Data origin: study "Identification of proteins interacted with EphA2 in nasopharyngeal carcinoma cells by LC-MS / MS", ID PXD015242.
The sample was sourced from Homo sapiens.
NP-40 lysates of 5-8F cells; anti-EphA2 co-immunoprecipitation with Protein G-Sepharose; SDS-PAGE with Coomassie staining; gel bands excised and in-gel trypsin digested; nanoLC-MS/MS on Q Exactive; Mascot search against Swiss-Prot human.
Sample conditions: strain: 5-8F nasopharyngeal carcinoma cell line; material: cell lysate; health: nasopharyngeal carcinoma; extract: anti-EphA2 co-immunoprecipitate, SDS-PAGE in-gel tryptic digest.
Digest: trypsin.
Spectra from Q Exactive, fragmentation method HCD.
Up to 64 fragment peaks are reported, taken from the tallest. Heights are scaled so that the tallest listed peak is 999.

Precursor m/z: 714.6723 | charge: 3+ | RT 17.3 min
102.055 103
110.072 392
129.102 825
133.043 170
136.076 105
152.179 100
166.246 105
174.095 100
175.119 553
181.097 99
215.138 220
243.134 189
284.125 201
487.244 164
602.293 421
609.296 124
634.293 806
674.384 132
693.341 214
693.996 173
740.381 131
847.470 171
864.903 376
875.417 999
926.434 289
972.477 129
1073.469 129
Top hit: LEDFRVDPPM[Oxidation]GEEGNHKR
Confidence: very likely
PTMs: oxidation on M10
Molecular formula: C90H140N28O31S
Monoisotopic mass: 2140.9960 Da
Mass error: -0.4 ppm
Protein match: La-related protein 1 (LARP1, Q6PKG0)
Organism: Homo sapiens
Fragment ions: y1 175.119, y6 740.381, y8 926.434, y9 1073.469, y11^2+ 634.293, b2 243.134, b7 875.417, b8 972.477, y11-CH4SO^2+ 602.293, a2 215.138, parent-CH4SO^3+ 693.341, imm E 102.055, imm H 110.072